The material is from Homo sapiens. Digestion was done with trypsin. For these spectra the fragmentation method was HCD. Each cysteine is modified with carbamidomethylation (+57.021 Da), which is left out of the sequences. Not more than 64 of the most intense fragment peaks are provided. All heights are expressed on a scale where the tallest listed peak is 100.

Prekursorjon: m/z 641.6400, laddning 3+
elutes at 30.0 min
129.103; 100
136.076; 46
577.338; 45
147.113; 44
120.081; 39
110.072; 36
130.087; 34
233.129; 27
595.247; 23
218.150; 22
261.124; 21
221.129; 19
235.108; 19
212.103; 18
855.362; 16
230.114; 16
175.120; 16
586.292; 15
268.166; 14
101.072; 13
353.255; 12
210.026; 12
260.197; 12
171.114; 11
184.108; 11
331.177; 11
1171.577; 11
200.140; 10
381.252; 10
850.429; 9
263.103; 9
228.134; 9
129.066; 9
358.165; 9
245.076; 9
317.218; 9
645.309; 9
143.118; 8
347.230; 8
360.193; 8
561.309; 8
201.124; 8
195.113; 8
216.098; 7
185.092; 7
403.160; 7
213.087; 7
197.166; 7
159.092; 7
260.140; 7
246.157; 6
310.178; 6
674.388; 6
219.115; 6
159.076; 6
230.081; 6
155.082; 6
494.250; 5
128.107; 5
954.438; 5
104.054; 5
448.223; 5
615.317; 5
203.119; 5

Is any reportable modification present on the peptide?
Negative.

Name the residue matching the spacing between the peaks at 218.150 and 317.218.
A gap of 99.068 fits valine (V), residue mass 99.068.

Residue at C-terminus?
That is lysine (K).

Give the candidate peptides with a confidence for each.
AGTFDPYPSHSADPYVAK [fairly high]

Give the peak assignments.
129.103 [y1-18] | 136.076 [imm Y] | 577.338 [y5] | 147.113 [y1] | 120.081 [imm F] | 110.072 [imm H] | 130.087 [y1-17] | 233.129 [internal PY-28] | 595.247 [internal PSHSAD] | 218.150 [y2] | 261.124 [internal PY] | 235.108 [internal FD-28] | 212.103 [b3-18] | 230.114 [b3] | 586.292 [y11^2] | 101.072 [a2] | 171.114 [internal VA] | 1171.577 [y11] | 200.140 [y2-18] | 850.429 [y8] | 263.103 [internal FD] | 129.066 [b2] | 317.218 [y3] | 143.118 [internal VA-28] | 360.193 [internal PYV] | 201.124 [y2-17] | 185.092 [internal PS] | 213.087 [internal DP] | 159.076 [internal GT] | 494.250 [y9^2]

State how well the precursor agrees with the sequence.
Error +7.0 ppm vs. calculated m/z 641.6355.

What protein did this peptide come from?
Cilia-and flagella-associated protein 96 (CFAP96, A7E2U8), residues 244 to 261.

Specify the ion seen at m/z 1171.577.
The peak at m/z 1171.577 comes from y11, that is, the last 11 residues (PSHSADPYVAK), charge 1+.

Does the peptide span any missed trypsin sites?
Count: 0.